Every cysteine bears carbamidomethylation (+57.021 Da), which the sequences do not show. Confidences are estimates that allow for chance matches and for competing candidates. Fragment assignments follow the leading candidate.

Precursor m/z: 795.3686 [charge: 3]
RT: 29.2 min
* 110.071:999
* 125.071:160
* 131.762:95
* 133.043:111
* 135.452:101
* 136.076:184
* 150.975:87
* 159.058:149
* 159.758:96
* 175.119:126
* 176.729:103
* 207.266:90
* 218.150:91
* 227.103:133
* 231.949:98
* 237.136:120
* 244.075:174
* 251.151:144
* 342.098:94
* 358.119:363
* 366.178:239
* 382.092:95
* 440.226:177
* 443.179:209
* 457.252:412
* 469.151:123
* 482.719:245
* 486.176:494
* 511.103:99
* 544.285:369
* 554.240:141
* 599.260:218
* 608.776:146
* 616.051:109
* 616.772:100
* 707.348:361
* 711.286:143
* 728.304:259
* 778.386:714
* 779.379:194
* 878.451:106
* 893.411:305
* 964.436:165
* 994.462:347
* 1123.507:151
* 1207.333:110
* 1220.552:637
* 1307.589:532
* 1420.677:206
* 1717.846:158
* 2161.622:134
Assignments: 110.071 (H immonium), 778.386 (y7), 1220.552 (y11), 1307.589 (y12), 486.176 (b4), 457.252 (y4), 544.285 (y5), 358.119 (b3), 707.348 (y6), 994.462 (y9), 893.411 (y8), 728.304 (b6), 482.719 (b8^2), 366.178 (int. EVH), 599.260 (b5), 443.179 (int. PETD), 1420.677 (y13), 136.076 (Y immonium), 440.226 (y4-NH3), 244.075 (b2), 964.436 (b8), 1123.507 (y10), 159.058 (a1), 251.151 (int. HL), 227.103 (int. PE), 175.119 (y1), 469.151 (b4-NH3), 237.136 (int. VH), 133.043 (C(cam) immonium)
Shortlist:
* [Delta:H(2)C(2)]-CGNQLEVHLSPETDAYSPGQR 0.90
Theoretical neutral mass: 2383.0863 Da
Share of listed intensity explained: 77%
Bond coverage: 16 of 20
Observed mass: 2383.084 Da

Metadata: The protein sample was treated with trypsin for digestion. Instrument used: Q Exactive.